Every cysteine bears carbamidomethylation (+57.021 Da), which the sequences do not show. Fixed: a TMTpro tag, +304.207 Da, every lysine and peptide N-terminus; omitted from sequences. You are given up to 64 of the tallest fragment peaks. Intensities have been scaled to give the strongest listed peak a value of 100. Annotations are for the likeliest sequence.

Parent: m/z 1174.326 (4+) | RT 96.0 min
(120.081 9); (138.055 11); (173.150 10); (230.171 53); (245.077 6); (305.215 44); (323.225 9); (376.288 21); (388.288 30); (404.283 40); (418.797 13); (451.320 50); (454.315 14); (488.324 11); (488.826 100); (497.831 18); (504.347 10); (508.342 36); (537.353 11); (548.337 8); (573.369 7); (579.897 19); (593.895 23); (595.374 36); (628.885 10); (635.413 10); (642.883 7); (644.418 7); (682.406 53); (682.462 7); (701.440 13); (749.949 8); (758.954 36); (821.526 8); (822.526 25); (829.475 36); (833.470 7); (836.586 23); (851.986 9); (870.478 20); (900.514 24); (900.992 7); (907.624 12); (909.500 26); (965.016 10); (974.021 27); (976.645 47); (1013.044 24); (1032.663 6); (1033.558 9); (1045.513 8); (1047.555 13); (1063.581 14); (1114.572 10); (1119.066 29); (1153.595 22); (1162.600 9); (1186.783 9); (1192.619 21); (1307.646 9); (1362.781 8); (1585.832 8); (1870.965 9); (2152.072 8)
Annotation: 120.081 imm F, 245.077 int(ED), 305.215 intact tag, 376.288 a1, 404.283 b1, 418.797 b2^2+, 451.320 y1, 454.315 b3^2+, 488.826 b4-H3PO4^2+, 504.347 int(KA), 508.342 y2, 537.353 b5-H3PO4^2+, 548.337 int(DK), 593.895 b6-H3PO4^2+, 595.374 y3, 642.883 b6^2+, 644.418 b7-H3PO4^2+, 682.406 y4, 701.440 b8-H3PO4^2+, 758.954 b9-H3PO4^2+, 829.475 y5, 836.586 b2, 851.986 b11-H3PO4^2+, 870.478 y10^2+, 900.514 y6, 907.624 b3, 909.500 b12-H3PO4^2+, 974.021 b13-H3PO4^2+, 976.645 b4-H3PO4, 1013.044 y13^2+, 1047.555 b14-H3PO4^2+, 1063.581 y7, 1153.595 y16-H3PO4^2+, 1186.783 b6-H3PO4, 1192.619 y8, 1307.646 y9
Leading candidate: VKAS[+79.9663]PITNDGEDEFVPS[+79.9663]DGLDKDEYAFSSGK
Certainty: almost certain
Mods: phosphorylation on S4 and phosphorylation on S17
Cleavages seen: 15 of 30
Source protein: DNA topoisomerase 2-beta (Top2b, Q64511)
Position in protein: 1384-1414
Protein's organism: Mus musculus
Measured neutral mass: 4693.275 Da
Residues the ladder does not order: S4-I6, T7-D18, G19-D21

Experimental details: The sample was obtained from Mus musculus. Sample details: run type: fraction series; material: leukemia cells from xenograft; health: CRLF2-rearranged Ph-like B-cell acute lymphoblastic leukemia; treatment: ruxolitinib in vivo; extract: TiO2 phosphopeptide enrichment; mixed channels: ruxolitinib 0, 3, 7, 28, 56 days in two xenograft models; fraction: 11. Digestion: trypsin. The instrument was Q Exactive HF, and the fragmentation method was HCD.